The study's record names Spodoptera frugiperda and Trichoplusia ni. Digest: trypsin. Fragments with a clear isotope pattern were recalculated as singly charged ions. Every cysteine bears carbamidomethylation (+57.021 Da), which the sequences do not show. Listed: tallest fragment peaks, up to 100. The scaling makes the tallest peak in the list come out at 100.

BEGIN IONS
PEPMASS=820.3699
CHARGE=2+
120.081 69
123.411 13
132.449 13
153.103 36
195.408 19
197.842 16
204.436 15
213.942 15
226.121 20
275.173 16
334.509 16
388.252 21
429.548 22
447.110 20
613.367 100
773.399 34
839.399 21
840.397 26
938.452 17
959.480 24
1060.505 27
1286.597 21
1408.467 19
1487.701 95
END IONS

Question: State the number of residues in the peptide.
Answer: 13 residues long.

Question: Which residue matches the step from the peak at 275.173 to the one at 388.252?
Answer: Here the gap is 113.079, a match for leucine or isoleucine (L/I) with its residue mass of 113.084.

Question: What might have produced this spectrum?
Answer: TGFNCTWCPQIQK [0.99]

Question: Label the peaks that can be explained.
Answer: {"275.173": "y2", "388.252": "y3", "613.367": "y5", "773.399": "y6", "959.480": "y7", "1060.505": "y8", "226.121": "PQ internal", "120.081": "imm F"}